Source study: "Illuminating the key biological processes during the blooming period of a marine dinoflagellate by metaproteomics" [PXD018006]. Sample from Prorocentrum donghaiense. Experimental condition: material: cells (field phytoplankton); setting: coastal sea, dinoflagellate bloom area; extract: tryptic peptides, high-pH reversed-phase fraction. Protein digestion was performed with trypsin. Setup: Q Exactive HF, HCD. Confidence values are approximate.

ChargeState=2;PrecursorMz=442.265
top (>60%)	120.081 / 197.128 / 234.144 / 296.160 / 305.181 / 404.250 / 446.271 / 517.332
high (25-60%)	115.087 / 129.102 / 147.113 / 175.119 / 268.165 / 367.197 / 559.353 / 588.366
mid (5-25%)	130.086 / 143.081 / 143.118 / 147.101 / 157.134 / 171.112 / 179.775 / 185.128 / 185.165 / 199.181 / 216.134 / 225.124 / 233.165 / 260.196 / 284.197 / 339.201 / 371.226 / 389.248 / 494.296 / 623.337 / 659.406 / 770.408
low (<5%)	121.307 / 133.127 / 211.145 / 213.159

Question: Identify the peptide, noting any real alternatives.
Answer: {"[Gln->pyro-Glu]-QLAALVASK": 0.99}

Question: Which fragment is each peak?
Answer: int AA-CO (115.087); y1-H2O (129.102); y1-NH3 (130.086); int AA (143.081); int VA-CO (143.118); y1 (147.113); int LA-CO (157.134); int VA (171.112); int LA (185.128); int LV-CO (185.165); a2 (197.128); int LV (213.159); y2-H2O (216.134); b2 (225.124); y2 (234.144); a3 (268.165); int ALV (284.197); b3 (296.160); y3 (305.181); a4 (339.201); b4 (367.197); int LVAS (371.226); y4 (404.250); y5 (517.332); y6 (588.366); y7 (659.406)

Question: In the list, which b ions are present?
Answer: b2, b3 and b4.

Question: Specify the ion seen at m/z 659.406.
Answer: The annotation at m/z 659.406 is y7, which stands for the last 7 residues (AALVASK), charge 1+.

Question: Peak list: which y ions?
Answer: y1, y2, y3, y4, y5, y6 and y7.

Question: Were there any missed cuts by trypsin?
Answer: None were missed.